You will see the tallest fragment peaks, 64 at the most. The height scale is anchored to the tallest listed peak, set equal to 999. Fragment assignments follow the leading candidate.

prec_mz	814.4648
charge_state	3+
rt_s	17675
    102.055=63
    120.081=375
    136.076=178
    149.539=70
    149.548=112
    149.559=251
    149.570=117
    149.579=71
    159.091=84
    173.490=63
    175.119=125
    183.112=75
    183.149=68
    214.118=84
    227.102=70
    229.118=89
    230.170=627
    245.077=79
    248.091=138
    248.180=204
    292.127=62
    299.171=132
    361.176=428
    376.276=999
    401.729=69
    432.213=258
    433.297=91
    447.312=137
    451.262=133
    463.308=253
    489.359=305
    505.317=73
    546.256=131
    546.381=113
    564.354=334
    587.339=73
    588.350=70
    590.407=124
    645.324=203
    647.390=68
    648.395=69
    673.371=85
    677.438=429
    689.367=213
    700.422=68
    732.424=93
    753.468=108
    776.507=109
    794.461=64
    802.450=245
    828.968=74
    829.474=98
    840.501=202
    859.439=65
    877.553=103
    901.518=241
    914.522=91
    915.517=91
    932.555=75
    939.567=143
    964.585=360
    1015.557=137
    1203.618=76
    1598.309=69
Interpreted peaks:
* 136.076 = Imm-Y
* 230.170 = intact tag
* 376.276 = y1
* 489.359 = y2
* 590.407 = y3
* 648.395 = y10²⁺
* 689.367 = b5
* 753.468 = y4
* 802.450 = b6
* 840.501 = y5
* 901.518 = b7
* 939.567 = y6
* 1015.557 = b8
* 1203.618 = b10
Top hit: (+229.16)-VASSDLVNMGISVVSYTLK(+229.16)
Conf.: 99%
Precursor mass error: +3.0 ppm | Intensity explained: 36% | Cleavages seen: 12 of 18 | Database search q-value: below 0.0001 | Residues whose order the peaks leave open: V1-D5, I11-V13

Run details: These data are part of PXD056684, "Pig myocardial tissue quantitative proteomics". The material is from Sus scrofa domesticus. Sample details: strain: Large White; material: myocardial tissue. Protein cleavage by trypsin. The measurements used Orbitrap Fusion as the mass spectrometer and HCD for fragmentation.